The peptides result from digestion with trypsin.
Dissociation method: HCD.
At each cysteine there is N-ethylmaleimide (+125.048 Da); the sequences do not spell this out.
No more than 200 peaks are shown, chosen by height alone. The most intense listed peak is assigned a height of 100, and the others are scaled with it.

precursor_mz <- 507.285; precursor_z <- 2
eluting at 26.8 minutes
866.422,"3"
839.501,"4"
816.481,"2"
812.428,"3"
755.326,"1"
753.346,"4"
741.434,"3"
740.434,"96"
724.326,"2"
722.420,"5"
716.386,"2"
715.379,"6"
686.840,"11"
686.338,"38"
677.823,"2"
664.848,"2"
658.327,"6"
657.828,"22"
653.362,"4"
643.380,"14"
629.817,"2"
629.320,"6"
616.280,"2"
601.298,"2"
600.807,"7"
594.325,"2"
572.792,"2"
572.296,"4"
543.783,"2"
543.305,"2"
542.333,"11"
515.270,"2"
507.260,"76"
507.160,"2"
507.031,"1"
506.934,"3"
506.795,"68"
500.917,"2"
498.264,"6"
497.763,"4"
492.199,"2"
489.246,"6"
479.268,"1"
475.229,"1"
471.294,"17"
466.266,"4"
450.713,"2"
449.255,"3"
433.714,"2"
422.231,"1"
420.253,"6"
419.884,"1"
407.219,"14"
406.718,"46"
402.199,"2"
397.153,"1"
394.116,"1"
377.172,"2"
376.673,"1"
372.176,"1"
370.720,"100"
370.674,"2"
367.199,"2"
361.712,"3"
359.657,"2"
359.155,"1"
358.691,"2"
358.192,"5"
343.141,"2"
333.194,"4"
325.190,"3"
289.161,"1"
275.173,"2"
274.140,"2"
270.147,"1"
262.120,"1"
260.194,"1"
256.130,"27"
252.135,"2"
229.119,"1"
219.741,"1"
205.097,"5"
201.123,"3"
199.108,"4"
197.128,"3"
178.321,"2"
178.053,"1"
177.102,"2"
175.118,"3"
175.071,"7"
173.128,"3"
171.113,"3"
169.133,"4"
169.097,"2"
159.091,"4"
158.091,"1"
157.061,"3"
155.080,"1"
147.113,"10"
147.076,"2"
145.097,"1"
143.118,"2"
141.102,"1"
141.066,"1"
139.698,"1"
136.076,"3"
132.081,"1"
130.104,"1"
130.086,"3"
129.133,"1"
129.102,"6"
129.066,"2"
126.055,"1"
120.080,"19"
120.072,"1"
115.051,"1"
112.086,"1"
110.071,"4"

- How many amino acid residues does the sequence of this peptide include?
  It contains 10 residues.

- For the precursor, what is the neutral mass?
  1012.555 Da, from (m/z − 1.00728) × 2.

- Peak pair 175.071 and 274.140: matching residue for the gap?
  Peak-to-peak difference 99.069; matches valine (V), residue mass 99.068.

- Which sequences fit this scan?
  SSVPTAPVQK
Confidence in the match: 0.99

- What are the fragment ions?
  y1-H2O: 129.10
y1-NH3: 130.09
y1-H2O M+1: 130.10
AP-CO internal: 141.10
a2: 147.08
y1: 147.11
b2-H2O: 157.06
AP internal: 169.10
VP-CO internal: 169.13
PT-CO internal: 171.11
b2: 175.07
VP internal: 197.13
PT internal: 199.11
PTA-H2O internal: 252.14
b3-H2O: 256.13
PTA internal: 270.15
b3: 274.14
y2: 275.17
PVQ internal: 325.19
y7-H2O(2+): 361.71
PTAP internal: 367.20
y7(2+): 370.72
y8(2+): 420.25
PTAPV internal: 466.27
y4: 471.29
y5: 542.33
PTAPVQ internal: 594.33
y6: 643.38
y7-H2O: 722.42
y7: 740.43
y7 M+1: 741.43
y8: 839.50

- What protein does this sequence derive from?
  dual-specificity kinase (FGENESH: predicted gene_1.651, A0A0K3C8J3, Rhodotorula toruloides), residues 1369 to 1378.